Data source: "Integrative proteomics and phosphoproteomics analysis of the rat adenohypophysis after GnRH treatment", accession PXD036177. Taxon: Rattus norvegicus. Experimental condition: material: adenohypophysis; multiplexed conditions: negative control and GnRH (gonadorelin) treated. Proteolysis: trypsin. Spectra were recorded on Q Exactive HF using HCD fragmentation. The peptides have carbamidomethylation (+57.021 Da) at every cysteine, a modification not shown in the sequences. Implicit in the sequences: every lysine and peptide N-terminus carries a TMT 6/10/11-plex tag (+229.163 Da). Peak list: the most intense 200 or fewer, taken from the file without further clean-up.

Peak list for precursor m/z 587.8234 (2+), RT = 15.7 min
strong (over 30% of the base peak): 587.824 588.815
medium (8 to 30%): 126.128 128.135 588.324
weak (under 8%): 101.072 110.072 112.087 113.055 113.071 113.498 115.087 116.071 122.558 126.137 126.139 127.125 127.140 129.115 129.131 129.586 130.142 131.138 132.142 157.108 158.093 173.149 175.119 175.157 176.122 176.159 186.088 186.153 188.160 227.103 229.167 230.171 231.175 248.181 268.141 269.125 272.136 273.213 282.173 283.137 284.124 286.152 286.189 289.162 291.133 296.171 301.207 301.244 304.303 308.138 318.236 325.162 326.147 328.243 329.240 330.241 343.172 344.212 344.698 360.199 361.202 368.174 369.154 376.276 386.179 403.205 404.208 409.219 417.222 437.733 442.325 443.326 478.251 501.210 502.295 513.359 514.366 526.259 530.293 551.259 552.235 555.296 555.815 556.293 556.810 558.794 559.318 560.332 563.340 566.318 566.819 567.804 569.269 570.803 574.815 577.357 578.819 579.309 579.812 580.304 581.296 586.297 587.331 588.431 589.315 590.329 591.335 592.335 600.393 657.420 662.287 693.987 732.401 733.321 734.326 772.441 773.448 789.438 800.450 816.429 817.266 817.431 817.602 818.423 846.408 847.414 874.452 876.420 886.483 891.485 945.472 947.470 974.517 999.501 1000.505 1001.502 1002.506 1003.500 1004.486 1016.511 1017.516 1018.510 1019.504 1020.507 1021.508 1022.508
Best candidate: VLASGDNNR
Confidence: 99%
Modified residues: only the fixed ones
Molecular formula: C45[13C]4H84N15[15N]O17
Error: +1.5 ppm
Intensity explained: 43%
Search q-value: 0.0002
Protein match: Lysosomal phospholipase A and acyltransferase (Pla2g15, Q675A5)
Position in protein: 239-247
Taxon: Rattus norvegicus
Residues the ladder does not order: none
Peaks accounted for: 112.087 [imm R-NH3] | 126.128 [tag reporter] | 126.137 [tag reporter] | 127.125 [tag reporter] | 128.135 [tag reporter] | 129.115 [imm R] | 129.131 [tag reporter] | 130.142 [tag reporter] | 131.138 [tag reporter] | 132.142 [tag reporter M+1] | 157.108 [y1-H2O] | 158.093 [y1-NH3] | 175.119 [y1] | 176.122 [y1 M+1] | 230.171 [intact tag] | 231.175 [intact tag M+1] | 272.136 [y2-NH3] | 289.162 [y2] | 301.244 [a1] | 329.240 [b1] | 330.241 [b1 M+1] | 386.179 [y3-NH3] | 403.205 [y3] | 404.208 [y3 M+1] | 442.325 [b2] | 443.326 [b2 M+1] | 501.210 [y4-NH3] | 513.359 [b3] | 514.366 [b3 M+1] | 578.819 [precursor-H2O 2+] | 579.309 [precursor-NH3 2+] | 579.812 [precursor-NH3 2+ M+1] | 587.824 [precursor 2+] | 588.324 [precursor 2+ M+1] | 600.393 [b4] | 657.420 [b5] | 662.287 [y6] | 733.321 [y7] | 734.326 [y7 M+1] | 772.441 [b6] | 773.448 [b6 M+1] | 846.408 [y8] | 847.414 [y8 M+1] | 886.483 [b7]